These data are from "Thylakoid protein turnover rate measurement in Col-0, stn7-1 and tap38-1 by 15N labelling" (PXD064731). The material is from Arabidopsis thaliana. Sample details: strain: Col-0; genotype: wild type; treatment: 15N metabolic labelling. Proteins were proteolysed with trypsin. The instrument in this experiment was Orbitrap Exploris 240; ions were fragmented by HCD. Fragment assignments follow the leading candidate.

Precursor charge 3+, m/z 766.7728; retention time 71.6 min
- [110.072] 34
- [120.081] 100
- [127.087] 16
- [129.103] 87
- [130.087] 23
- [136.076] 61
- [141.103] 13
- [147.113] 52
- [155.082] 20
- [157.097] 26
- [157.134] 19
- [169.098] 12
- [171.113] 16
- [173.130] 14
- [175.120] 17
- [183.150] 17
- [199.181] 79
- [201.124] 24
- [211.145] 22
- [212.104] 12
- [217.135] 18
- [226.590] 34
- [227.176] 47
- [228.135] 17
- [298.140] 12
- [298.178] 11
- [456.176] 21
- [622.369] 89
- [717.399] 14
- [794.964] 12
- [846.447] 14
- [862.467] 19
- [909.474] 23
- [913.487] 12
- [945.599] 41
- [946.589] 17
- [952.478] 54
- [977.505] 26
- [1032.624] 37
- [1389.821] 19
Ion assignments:
immonium H 110.072
immonium F 120.081
y1-H2O 129.103
y1-NH3 130.087
y1 147.113
internal IS-CO 173.130
internal PL-CO 183.150
a2 199.181
internal IS 201.124
internal PL 211.145
internal NP 212.104
b2 227.176
internal IN 228.135
internal ISP 298.178
internal PDNE 456.176
y5 622.369
b8 909.474
y8 945.599
y9 1032.624
y12 1389.821
Best candidate: LIINPDNEPFISPLIPQIHK
Estimated confidence: 0.90
Theoretical neutral mass: 2297.2784 Da; Mass error: +7.9 ppm; Share of listed intensity explained: 64%; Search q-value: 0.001; Precursor neutral mass: 2297.297 Da; Order not shown by the fragments: I3-E8, P9-I11, P13-I15, P16-H19